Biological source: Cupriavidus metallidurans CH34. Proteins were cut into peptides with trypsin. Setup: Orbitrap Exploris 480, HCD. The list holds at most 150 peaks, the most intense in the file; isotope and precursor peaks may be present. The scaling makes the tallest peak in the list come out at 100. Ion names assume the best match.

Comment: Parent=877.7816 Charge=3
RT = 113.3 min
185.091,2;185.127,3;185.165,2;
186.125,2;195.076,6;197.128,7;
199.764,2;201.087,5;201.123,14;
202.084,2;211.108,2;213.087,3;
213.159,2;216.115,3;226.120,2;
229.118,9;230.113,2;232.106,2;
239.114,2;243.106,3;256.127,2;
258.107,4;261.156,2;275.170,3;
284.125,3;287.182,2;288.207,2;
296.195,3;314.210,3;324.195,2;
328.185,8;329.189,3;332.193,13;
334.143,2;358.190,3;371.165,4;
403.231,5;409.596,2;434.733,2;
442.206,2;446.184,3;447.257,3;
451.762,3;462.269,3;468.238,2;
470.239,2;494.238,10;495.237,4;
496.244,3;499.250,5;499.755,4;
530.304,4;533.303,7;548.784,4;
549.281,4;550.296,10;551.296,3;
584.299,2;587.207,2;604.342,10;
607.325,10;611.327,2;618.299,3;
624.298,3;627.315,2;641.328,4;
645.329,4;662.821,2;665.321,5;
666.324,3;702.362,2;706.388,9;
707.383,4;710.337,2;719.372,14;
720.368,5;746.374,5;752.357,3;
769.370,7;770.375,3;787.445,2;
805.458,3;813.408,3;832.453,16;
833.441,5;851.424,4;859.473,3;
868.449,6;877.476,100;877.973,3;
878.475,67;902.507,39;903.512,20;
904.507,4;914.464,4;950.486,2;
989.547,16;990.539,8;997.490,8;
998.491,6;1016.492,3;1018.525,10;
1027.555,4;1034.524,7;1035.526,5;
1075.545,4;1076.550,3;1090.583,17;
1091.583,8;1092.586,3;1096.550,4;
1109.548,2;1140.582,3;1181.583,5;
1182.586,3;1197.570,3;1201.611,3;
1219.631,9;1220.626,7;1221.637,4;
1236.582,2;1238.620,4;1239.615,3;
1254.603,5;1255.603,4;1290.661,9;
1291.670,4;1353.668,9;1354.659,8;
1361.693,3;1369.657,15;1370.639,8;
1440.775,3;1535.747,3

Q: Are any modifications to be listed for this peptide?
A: No, none to report.

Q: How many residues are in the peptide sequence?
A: The peptide is 25 residues long.

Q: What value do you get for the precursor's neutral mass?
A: 2630.323 Da; that is (m/z − 1.00728) times 3.

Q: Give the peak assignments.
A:
494.238: y4
607.325: y5 +L
706.388: y6 +V
805.458: y7 +V
403.231: y7++
902.507: y8 +P
451.762: y8++
989.547: y9 +S
1090.583: y10 +T
1219.631: y11 +E
1290.661: y12 +A
1361.693: y13 +A
1535.747: y15 +SS
229.118: b2 +ID
328.185: b3 +V
641.328: b6 +ANQ
769.370: b7 +Q
868.449: b8 +V
997.490: b9 +E
1096.550: b10 +V
787.445: y7-H2O
1201.611: y11-H2O
211.108: b2-H2O
624.298: b6-NH3
752.357: b7-NH3
851.424: b8-NH3
201.123: a2
230.113: SAA internal
296.195: PVV internal
371.165: NQQ internal
442.206: ANQQ internal
329.189: b3 13C
495.237: y4 13C
770.375: b7 13C
903.512: y8 13C
904.507: y8 13C2
998.491: b9 13C
1091.583: y10 13C
1092.586: y10 13C2
1220.626: y11 13C
1221.637: y11 13C2
1291.670: y12 13C

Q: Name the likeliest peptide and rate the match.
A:
* IDVANQQVEVSSAAETSPVVLGFDR	99%